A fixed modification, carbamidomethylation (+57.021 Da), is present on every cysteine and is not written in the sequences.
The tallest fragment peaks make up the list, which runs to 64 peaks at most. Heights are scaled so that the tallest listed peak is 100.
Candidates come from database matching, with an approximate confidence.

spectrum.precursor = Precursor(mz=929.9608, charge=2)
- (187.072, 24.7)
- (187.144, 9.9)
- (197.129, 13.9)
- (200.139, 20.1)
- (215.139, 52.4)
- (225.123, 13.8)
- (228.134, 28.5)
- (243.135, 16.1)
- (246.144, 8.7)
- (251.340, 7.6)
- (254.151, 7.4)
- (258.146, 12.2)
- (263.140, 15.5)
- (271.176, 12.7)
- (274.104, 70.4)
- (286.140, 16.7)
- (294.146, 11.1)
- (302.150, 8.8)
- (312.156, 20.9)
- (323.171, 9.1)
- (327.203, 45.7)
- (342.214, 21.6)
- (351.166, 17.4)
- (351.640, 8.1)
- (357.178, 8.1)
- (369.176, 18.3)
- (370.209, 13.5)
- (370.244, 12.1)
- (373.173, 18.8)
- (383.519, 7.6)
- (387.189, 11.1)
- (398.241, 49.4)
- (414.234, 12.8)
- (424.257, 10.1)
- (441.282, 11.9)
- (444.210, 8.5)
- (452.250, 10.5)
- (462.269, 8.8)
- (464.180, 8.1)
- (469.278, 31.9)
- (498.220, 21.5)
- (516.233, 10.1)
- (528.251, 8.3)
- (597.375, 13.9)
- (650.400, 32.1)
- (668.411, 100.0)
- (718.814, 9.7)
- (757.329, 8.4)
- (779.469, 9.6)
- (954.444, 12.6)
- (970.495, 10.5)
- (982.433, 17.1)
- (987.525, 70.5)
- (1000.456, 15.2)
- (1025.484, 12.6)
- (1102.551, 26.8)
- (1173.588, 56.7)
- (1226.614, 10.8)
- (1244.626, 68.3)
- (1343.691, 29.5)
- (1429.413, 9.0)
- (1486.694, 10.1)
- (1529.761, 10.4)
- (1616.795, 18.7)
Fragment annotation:
987.525,y8
1102.551,y9 +D
1173.588,y10 +A
1244.626,y11 +A
1343.691,y12 +V
1529.761,y14 +GE
1616.795,y15 +S
243.135,b2 +EL
387.189,b4 +SG
516.233,b5 +E
1000.456,b10
970.495,y8-NH3
1226.614,y11-H2O
225.123,b2-H2O
312.156,b3-H2O
369.176,b4-H2O
498.220,b5-H2O
215.139,a2
258.146,internal-LSG
274.104,internal-SGE
286.140,internal-GEV
357.178,internal-GEVA
373.173,internal-SGEV
528.251,internal-QRDQ
Ranking:
  ELSGEVAADQRDQNTLL (0.99)
Modified residues: none; Monoisotopic mass: 1857.9068 Da; Intensity explained: 47%; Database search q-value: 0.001; Order not fixed by the main ion series: E1-L2, R11-L17

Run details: Taxonomy: Caenorhabditis elegans. Conditions of this sample: strain: syp-4::ha(ie29); gfp::cosa-1(meIs8); genotype: HA-tagged SYP-4, GFP-tagged COSA-1; material: meiotic nuclei from germline; time: young adult (48 hours after L1); medium: peptone-enriched nematode growth medium with E. coli OP50; treatment: bait: anti-HA antibody (SYP-4::HA); extract: anti-HA immunoprecipitation, in-gel digestion. The peptides result from digestion with chymotrypsin.